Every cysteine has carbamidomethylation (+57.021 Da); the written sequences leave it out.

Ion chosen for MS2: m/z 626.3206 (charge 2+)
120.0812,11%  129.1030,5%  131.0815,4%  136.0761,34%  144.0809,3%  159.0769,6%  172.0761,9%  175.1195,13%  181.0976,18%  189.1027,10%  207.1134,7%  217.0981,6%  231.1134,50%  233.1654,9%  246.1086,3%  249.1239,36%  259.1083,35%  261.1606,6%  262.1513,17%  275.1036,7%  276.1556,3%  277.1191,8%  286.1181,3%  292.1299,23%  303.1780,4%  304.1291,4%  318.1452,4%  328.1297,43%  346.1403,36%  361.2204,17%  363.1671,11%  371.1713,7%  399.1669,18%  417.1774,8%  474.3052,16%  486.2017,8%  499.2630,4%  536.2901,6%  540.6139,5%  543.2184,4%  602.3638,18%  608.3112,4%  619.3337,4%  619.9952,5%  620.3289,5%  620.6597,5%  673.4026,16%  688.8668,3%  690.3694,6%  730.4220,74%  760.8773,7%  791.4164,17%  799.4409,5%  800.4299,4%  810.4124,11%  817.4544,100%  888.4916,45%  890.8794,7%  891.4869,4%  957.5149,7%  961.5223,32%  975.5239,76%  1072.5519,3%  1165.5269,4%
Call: (ac)-SFSASGAQIVSR [secure, 99%]
PTMs: acetylation on the N-terminus; Protein's organism: Homo sapiens; Order not fixed by the main ion series: S1-F2
Fragment ions:
| m/z | ion |
|---|---|
| 120.0812 | imm. F |
| 131.0815 | int SA-CO |
| 159.0769 | int SA |
| 175.1195 | y1 |
| 246.1086 | int SAS |
| 249.1239 | a2 |
| 259.1083 | b2-H2O |
| 262.1513 | y2 |
| 277.1191 | b2 |
| 346.1403 | b3-H2O |
| 361.2204 | y3 |
| 417.1774 | b4-H2O |
| 474.3052 | y4 |
| 602.3638 | y5 |
| 673.4026 | y6 |
| 730.4220 | y7 |
| 799.4409 | y8-H2O |
| 800.4299 | y8-NH3 |
| 817.4544 | y8 |
| 888.4916 | y9 |
| 957.5149 | y10-H2O |
| 975.5239 | y10 |

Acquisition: This one is from Homo sapiens. Protein digestion was performed with trypsin. Fragmentation: HCD.